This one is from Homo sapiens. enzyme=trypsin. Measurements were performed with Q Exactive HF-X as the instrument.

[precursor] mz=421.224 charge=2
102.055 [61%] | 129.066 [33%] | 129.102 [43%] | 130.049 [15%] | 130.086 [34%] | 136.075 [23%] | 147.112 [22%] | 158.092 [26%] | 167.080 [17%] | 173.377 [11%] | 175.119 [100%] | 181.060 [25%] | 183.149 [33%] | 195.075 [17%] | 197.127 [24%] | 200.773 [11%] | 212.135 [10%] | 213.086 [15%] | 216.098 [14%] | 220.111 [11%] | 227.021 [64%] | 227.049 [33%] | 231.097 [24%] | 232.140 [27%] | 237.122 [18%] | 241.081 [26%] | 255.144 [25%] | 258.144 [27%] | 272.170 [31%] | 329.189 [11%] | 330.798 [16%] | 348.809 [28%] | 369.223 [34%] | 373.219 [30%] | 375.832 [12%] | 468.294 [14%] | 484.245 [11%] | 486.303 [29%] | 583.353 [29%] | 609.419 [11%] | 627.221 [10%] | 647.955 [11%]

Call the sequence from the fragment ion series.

The precursor's neutral mass is 840.433 Da, given m/z 421.224 and charge 2+.

With water plus a proton (19.018) as the starting point, the y ladder from the C-terminus reads:
y1 175.119: +156.101 = R
y2 272.170: +97.051 = P
y3 373.219: +101.049 = T
y4 486.303: +113.084 = L/I
y5 583.353: +97.050 = P
End of the y ladder to MH+: 258.09 = tentatively E + E

The steps fix [gap 258.09]PLTPR, where a mass stands for residues that they leave open. Any L could be I.

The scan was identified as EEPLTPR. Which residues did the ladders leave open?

- EE: calculated 258.085, observed 258.09
Peptide mass: 840.434 Da (calculated).

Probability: 0.99
Fragment ions: a(1) = 102.055; y(1)-17 = 158.092; y(1) = 175.119; a(2) = 231.097; b(2)-18 = 241.081; y(2)-17 = 255.144; y(2) = 272.170; y(3) = 373.219; y(4)-18 = 468.294; y(4) = 486.303; y(5) = 583.353